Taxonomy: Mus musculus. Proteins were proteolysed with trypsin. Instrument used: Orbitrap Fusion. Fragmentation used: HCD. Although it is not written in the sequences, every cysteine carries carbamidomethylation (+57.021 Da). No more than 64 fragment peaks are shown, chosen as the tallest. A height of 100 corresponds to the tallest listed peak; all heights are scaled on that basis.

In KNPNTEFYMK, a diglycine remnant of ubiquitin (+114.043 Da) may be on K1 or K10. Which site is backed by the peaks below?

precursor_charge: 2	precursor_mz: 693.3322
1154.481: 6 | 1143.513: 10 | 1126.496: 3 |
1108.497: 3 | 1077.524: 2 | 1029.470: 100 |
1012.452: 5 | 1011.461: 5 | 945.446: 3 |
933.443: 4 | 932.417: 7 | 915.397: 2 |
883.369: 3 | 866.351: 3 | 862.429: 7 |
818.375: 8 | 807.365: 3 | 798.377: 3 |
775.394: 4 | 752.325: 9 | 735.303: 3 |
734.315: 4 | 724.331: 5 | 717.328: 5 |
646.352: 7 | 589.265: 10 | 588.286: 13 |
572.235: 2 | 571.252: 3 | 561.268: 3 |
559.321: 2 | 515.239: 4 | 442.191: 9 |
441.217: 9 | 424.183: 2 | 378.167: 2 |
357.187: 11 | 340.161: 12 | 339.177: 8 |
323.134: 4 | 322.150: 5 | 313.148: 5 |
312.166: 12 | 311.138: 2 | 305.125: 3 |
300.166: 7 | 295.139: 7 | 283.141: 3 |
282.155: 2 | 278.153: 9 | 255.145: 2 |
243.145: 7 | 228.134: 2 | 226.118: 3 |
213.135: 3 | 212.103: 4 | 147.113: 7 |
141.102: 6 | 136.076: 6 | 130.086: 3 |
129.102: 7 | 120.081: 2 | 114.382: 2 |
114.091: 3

The site of modification is K1; the peptide is K[GG]NPNTEFYMK. Checked against b2 at 357.187, y4 at 588.286 and y8 at 1029.470: K1 fits, no fit for K10.

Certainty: 99%
Labelled peaks: immonium F = 120.081; y1-H2O = 129.102; y1-NH3 = 130.086; immonium Y = 136.076; y1 = 147.113; NP internal = 212.103; y2 = 278.153; PNT-H2O internal = 295.139; FY internal = 311.138; PNT internal = 313.148; b2-H2O = 339.177; b2-NH3 = 340.161; b2 = 357.187; TEF internal = 378.167; y3 = 441.217; PNTE internal = 442.191; y8^2 = 515.239; y4 = 588.286; PNTEF internal = 589.265; y5 = 717.328; PNTEFY internal = 752.325; b6 = 798.377; y6 = 818.375; y7-NH3 = 915.397; y7 = 932.417; b7 = 945.446; y8-H2O = 1011.461; y8-NH3 = 1012.452; y8 = 1029.470; b8 = 1108.497; y9-NH3 = 1126.496; y9 = 1143.513